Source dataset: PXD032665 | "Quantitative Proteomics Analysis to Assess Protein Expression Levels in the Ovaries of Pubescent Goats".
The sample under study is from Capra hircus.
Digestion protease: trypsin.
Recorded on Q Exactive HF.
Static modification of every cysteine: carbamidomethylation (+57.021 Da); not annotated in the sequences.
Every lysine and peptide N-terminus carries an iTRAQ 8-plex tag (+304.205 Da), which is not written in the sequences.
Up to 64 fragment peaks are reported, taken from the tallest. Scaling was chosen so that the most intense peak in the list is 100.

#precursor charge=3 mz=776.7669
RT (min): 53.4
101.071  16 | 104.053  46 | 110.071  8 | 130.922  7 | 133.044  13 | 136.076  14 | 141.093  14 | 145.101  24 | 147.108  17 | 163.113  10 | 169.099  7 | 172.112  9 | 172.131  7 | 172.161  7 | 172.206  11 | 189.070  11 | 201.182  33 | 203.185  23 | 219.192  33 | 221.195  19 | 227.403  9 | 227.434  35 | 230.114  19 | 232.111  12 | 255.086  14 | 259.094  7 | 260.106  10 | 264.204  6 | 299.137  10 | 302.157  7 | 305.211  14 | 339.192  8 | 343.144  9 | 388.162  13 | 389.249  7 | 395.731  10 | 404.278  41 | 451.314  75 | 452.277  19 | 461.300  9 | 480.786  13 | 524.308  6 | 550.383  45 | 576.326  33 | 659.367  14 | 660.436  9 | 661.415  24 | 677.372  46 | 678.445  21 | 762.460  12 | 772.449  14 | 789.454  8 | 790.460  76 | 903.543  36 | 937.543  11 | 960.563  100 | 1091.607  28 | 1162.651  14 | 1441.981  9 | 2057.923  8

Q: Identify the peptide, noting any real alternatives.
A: VGDTLLGMATQCVQVK
Reliability: 99%
Runners-up: none found

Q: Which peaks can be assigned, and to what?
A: 960.563 [b7], 790.460 [b5], 451.314 [y1], 104.053 [immonium M], 677.372 [b4], 550.383 [y2], 404.278 [b1], 903.543 [b6], 576.326 [b3], 1091.607 [b8], 661.415 [y3-NH3], 678.445 [y3], 230.114 [int(TQ)], 101.071 [immonium Q], 305.211 [whole tag], 1162.651 [b9], 659.367 [b4-H2O], 772.449 [b5-H2O], 133.044 [immonium C(cam)], 388.162 [int(QCV)], 762.460 [a5], 232.111 [int(CV-CO)], 189.070 [int(GM)], 937.543 [y5], 260.106 [int(CV)], 660.436 [y3-H2O], 461.300 [b2]

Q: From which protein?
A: Protein argonaute-1 (AGO1, A0A452EA33), residues 592 to 607; the same sequence is also encoded elsewhere (other genes: 27).